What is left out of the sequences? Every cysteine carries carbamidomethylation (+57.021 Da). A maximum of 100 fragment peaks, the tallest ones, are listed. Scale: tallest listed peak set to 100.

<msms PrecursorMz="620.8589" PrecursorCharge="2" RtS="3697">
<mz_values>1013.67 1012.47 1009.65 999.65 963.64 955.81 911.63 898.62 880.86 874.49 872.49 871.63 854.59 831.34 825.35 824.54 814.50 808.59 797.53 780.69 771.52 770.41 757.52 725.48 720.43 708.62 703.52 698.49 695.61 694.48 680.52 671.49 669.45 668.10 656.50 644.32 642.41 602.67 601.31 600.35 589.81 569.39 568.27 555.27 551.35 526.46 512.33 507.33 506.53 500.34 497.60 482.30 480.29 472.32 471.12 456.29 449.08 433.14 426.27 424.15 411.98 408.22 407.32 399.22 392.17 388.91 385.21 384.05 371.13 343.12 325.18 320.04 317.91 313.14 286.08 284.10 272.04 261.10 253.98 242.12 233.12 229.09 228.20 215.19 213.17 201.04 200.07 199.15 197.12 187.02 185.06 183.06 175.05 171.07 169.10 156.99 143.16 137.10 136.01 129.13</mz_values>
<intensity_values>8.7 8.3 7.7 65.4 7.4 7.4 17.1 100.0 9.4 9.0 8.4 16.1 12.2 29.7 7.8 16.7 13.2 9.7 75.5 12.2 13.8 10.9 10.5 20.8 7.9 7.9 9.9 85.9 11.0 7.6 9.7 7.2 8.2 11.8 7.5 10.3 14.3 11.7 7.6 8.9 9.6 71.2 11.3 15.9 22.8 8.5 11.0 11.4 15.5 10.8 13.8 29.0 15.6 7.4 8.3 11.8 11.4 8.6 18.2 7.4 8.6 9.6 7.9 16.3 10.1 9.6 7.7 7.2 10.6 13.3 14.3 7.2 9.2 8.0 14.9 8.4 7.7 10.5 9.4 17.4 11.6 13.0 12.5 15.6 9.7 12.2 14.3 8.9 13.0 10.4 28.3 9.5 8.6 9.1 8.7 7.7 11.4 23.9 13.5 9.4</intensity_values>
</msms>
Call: GALTTVEGLITR[Label:13C(6)15N(4)]
Certainty: 0.99
Alternatives: nothing close
Mods: a heavy SILAC label on R12
Elemental formula: C47[13C]6H95N11[15N]4O18
Intensity explained: 38%
Species: Homo sapiens
Precursor neutral mass: 1239.703 Da
Stretches of unproven order: G1-A2
Labelled peaks:
m/z 185.06: y(1)
m/z 286.08: y(2)
m/z 399.22: y(3)
m/z 512.33: y(4)
m/z 569.39: y(5)
m/z 698.49: y(6)
m/z 797.53: y(7)
m/z 898.62: y(8)
m/z 999.65: y(9)
m/z 129.13: b(2)
m/z 242.12: b(3)
m/z 343.12: b(4)
m/z 955.81: b(10)
m/z 325.18: b(4)-H2O
m/z 426.27: b(5)-H2O
m/z 824.54: b(9)-H2O
m/z 825.35: b(9)-H2O+i

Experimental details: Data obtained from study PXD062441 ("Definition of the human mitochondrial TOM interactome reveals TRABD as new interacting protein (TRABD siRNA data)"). Sample origin: Homo sapiens. Experimental condition: strain: HEK293 Flp-In T-REx; material: whole cell lysate; medium: SILAC DMEM high glucose with 10% dialyzed FBS; time: 72 h after siRNA transfection; silac mix: TRABD siRNA versus non-targeting siRNA. The peptides come from proteins digested with trypsin. Fragmentation: HCD; instrument: Orbitrap Ascend. Fragment m/z values are accurate only to about 0.5.